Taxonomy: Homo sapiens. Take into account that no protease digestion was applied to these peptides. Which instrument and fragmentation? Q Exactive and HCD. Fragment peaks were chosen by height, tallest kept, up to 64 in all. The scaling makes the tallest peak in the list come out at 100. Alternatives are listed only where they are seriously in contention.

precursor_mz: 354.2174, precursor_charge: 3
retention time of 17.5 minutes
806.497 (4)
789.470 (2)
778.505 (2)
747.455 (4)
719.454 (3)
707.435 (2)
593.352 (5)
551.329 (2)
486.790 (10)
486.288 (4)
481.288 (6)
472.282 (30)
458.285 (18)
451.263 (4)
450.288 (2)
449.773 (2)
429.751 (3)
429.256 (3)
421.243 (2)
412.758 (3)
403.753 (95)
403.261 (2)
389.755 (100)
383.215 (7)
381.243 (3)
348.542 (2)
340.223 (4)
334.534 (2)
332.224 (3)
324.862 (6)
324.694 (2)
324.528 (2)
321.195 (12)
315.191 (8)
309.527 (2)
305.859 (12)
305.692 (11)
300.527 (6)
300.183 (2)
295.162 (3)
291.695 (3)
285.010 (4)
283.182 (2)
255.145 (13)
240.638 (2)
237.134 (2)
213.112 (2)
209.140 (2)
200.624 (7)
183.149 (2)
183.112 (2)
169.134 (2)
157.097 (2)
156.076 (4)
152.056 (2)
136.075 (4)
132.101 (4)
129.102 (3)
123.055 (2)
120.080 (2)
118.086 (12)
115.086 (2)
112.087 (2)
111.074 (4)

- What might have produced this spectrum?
  * RSRPLPVHV (very strong)

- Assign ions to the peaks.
    118.086 y1
  255.145 y2
  451.263 y4
  200.624 b3^2
  305.692 b5^2
  707.435 b6
  806.497 b7
  403.753 b7^2
  472.282 b8^2
  237.134 y2-18
  383.215 b3-17
  240.638 b4-17^2
  593.352 b5-17
  789.470 b7-17
  778.505 a7
  348.542 p-17^3
  112.087 imm R-17